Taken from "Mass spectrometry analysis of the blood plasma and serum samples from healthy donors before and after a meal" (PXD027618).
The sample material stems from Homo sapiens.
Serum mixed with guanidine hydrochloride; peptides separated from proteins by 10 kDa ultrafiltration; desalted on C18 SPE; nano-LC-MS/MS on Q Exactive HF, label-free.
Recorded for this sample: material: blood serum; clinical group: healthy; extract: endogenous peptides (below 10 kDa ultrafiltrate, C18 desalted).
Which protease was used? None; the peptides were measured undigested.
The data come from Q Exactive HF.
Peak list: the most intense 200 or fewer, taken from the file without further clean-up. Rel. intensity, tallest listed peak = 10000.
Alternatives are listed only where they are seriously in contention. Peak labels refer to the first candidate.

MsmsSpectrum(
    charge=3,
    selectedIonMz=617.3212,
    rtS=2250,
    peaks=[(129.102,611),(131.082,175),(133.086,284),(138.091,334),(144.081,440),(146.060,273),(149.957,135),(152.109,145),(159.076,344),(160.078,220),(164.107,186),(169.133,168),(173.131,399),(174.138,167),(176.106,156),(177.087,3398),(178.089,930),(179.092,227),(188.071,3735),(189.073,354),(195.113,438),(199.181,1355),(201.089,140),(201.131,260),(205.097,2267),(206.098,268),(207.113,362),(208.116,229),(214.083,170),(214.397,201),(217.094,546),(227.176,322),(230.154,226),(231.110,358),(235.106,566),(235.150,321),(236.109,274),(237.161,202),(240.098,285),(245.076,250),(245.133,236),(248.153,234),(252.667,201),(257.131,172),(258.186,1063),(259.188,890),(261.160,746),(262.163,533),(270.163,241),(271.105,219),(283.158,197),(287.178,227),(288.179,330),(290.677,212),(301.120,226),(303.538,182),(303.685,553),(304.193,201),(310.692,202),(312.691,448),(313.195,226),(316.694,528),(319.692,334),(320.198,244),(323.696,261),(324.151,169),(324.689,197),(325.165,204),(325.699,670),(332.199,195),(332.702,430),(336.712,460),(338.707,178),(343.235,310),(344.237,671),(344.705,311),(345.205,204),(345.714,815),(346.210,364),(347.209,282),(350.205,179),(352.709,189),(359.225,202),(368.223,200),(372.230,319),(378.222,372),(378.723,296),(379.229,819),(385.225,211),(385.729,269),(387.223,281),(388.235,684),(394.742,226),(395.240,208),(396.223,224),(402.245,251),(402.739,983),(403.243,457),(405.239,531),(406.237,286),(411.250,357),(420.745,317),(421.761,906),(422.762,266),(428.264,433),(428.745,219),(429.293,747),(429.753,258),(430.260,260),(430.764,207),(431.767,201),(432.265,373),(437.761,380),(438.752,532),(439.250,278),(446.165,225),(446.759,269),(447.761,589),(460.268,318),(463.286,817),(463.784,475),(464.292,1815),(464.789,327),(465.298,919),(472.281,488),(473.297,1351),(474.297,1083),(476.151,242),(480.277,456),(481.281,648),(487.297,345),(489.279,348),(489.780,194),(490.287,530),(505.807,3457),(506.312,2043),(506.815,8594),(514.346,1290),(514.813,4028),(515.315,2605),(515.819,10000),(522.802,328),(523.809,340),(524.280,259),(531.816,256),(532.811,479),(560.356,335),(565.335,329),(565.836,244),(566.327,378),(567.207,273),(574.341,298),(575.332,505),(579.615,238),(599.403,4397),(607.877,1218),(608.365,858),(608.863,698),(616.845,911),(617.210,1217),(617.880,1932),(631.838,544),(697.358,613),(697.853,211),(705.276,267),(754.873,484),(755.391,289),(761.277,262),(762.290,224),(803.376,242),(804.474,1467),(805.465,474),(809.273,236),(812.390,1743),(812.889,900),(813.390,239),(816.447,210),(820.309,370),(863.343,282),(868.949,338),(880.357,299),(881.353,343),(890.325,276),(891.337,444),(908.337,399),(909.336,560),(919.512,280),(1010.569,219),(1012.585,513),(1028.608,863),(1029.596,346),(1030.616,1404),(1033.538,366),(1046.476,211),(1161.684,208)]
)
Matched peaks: y4 432.265 | y5 +K 560.356 | y7 +PF 804.474 | y7++ 402.739 | y8 +D 919.512 | y9 +N 1033.538 | y11++ +TK 631.838 | y12++ +M 697.358 | y13++ +D 754.873 | y14++ +D 812.390 | y15++ +L 868.949 | b2 +LL 227.176 | b9 1046.476 | y14-H2O++ 803.376 | a2 199.181 | y7++ M+1 403.243 | y14++ M+1 812.889 | y14++ M+2 813.390
Likeliest peptide: LLDDMTKNDPFKARVS
Estimated confidence: 0.90
Alternatives: nothing close
Modified residues: none
Formula: C80H132N22O26S
Bonds covered: 10 of 15
Organism: Homo sapiens
Residues whose order the peaks leave open: T6-K7, P10-F11, A13-S16